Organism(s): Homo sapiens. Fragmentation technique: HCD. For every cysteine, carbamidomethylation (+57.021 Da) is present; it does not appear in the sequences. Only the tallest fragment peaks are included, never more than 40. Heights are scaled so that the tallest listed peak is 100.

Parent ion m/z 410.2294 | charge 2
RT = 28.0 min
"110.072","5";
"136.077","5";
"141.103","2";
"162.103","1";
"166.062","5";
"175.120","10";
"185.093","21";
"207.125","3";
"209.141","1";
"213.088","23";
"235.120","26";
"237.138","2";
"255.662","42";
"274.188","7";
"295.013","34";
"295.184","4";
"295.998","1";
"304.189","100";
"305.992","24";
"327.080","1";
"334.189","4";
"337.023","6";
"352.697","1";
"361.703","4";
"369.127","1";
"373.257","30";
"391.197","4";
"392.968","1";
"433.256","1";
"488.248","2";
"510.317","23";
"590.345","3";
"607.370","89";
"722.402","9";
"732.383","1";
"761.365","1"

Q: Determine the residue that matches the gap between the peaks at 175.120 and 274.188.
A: The separation is 99.068, consistent with valine (V) at residue mass 99.068.

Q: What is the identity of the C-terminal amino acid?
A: Arginine [R].

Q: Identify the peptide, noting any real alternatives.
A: PDPHVVR (0.99)

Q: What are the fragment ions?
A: 304.189: y5²⁺, 607.370: y5, 255.662: y4²⁺, 373.257: y3, 235.120: internal PH, 510.317: y4, 213.088: b2, 185.093: a2, 175.120: y1, 722.402: y6, 274.188: y2, 110.072: H immonium, 334.189: internal PHV, 361.703: y6²⁺, 207.125: internal PH-CO, 590.345: y5-NH3, 237.138: internal HV, 209.141: internal HV-CO, 433.256: internal PHVV, 352.697: y6-H2O²⁺

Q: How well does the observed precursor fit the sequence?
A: Theoretical m/z 410.2272; mass error +5.3 ppm.

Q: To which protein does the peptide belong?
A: Heterogeneous nuclear ribonucleoprotein U-like protein 1 (HNRNPUL1, Q9BUJ2), residues 277 to 283.

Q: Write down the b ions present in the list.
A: b2.

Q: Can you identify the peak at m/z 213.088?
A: You are looking at b2 at m/z 213.088, which corresponds to the first 2 residues (PD), charge 1+.